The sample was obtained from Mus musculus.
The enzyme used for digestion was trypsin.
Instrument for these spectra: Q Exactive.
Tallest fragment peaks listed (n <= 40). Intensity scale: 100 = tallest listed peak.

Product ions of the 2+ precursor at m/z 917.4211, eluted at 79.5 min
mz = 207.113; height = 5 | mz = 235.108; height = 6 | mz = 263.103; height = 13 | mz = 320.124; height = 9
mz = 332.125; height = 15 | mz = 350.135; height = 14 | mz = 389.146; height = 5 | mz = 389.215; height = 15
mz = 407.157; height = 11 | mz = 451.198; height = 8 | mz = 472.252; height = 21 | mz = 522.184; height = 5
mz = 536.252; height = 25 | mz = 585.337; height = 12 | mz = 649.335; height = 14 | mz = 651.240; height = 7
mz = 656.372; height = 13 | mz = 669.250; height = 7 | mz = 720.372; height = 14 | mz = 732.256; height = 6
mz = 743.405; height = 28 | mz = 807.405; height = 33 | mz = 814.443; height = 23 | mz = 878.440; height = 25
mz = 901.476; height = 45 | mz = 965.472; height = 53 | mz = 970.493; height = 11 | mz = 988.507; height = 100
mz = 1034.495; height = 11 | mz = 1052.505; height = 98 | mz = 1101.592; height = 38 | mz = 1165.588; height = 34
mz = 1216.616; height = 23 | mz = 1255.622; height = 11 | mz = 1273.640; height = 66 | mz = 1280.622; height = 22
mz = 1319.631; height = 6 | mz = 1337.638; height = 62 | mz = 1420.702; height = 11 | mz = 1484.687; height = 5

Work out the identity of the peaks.
y4 at 389.22; y5 at 536.25; y6 at 649.34; y7 at 720.37; y8 at 807.41; y9 at 878.44; y10 at 965.47; y11 at 1052.51; y12 at 1165.59; y13 at 1280.62; y14 at 1337.64; b2 at 263.10; b3 at 350.14; b6 at 669.25; y5-64 at 472.25; y6-64 at 585.34; y7-64 at 656.37; y8-64 at 743.41; y9-64 at 814.44; y10-64 at 901.48; y11-64 at 988.51; y11-18 at 1034.50; y12-64 at 1101.59; y13-64 at 1216.62; y14-64 at 1273.64; y14-18 at 1319.63; y15-64 at 1420.70; b3-18 at 332.13; b6-18 at 651.24; a2 at 235.11; int FGD at 320.12; int DSFG at 407.16

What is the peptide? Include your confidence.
{"FDSFGDLSSASAIM[Oxidation]GNAK": "99%"}

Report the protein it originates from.
Hemoglobin subunit beta-1 (Hbb-b1, P02088), residues 43 to 60; number of other genes with the same peptide: 3.

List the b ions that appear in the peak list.
b2, b3 and b6.

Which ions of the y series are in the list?
y4, y5, y6, y7, y8, y9, y10, y11, y12, y13 and y14.

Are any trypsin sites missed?
None present.